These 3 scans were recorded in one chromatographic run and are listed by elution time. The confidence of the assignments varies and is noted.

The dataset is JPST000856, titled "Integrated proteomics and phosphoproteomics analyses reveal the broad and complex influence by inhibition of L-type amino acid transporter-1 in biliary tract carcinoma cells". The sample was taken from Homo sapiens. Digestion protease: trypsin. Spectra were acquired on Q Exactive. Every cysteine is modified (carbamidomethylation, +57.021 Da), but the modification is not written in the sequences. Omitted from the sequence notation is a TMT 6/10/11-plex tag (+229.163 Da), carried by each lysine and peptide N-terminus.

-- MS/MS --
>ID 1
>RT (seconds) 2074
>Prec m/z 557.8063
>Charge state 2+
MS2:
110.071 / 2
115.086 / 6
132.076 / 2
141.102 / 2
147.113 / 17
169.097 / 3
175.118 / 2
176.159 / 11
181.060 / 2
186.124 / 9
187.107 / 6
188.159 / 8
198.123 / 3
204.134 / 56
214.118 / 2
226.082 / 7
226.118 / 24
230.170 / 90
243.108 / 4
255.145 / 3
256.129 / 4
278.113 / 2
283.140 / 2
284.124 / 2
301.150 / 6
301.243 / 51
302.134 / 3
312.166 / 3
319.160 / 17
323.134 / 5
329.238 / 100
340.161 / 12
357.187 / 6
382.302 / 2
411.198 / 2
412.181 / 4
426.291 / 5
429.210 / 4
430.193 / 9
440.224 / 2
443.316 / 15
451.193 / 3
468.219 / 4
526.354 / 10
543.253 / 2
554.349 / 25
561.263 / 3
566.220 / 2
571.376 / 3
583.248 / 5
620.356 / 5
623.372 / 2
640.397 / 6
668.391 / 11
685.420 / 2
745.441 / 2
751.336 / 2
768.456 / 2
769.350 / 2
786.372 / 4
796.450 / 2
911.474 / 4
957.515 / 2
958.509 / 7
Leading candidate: no confident match

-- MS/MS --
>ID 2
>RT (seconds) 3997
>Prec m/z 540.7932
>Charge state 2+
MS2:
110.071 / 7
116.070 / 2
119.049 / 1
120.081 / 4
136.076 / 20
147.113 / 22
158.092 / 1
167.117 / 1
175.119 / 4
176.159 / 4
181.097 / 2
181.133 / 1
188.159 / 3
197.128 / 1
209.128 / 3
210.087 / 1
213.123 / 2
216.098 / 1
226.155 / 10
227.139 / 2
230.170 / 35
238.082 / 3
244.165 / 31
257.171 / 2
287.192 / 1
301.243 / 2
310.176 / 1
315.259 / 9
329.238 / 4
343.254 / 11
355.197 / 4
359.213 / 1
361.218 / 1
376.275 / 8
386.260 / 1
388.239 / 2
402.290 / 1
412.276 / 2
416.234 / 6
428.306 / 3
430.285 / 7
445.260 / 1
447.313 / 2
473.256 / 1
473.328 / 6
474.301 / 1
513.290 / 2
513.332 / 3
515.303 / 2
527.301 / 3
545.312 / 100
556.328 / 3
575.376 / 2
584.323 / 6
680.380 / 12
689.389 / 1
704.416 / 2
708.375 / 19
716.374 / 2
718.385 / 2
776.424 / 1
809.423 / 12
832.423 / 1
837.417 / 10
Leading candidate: no peptide assigned

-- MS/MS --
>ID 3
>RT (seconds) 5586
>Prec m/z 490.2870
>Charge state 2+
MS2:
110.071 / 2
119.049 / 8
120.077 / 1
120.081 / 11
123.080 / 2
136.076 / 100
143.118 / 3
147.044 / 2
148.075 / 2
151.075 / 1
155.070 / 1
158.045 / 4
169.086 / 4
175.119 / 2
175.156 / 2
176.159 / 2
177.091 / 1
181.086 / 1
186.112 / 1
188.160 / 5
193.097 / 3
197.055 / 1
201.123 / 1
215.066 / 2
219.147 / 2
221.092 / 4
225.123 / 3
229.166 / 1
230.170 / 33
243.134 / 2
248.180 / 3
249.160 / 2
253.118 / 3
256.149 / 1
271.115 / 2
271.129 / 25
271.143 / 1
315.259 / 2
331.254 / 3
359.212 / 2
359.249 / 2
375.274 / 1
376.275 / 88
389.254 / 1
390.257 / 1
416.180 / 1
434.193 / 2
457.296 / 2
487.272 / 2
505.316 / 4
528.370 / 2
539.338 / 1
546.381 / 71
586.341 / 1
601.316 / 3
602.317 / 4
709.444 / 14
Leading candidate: none found